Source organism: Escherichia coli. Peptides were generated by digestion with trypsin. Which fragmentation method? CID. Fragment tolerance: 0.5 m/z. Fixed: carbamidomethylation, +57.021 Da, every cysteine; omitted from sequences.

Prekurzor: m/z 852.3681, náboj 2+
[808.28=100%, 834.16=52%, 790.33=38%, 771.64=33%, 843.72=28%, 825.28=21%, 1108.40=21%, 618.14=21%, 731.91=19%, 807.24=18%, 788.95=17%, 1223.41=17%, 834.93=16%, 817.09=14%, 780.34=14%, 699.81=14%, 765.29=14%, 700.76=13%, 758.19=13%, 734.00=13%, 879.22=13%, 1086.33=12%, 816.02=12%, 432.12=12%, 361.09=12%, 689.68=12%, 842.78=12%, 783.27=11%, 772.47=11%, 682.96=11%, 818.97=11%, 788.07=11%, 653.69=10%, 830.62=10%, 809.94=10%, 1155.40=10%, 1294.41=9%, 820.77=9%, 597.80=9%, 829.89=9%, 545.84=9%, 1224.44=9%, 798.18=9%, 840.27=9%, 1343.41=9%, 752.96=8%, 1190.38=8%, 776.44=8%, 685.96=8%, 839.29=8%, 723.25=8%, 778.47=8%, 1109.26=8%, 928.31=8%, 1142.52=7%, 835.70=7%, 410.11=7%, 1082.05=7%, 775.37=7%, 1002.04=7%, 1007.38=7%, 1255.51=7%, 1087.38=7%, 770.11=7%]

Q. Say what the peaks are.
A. 361.09: y2, 432.12: y3, 618.14: y4, 765.29: y5, 879.22: y6, 1007.38: y7, 1108.40: y8, 1223.41: y9, 1294.41: y10, 410.11: b3, 825.28: b7, 1086.33: b9, 1343.41: b11, 807.24: b7-18, 1255.51: b10-17, 1087.38: b9 M+1, 1109.26: y8 M+1, 1224.44: y9 M+1

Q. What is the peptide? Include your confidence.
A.
1) M[Oxidation]DFADTQNFWAWR 99%

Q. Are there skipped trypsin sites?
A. None were missed.

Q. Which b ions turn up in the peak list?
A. b3, b7, b9 and b11.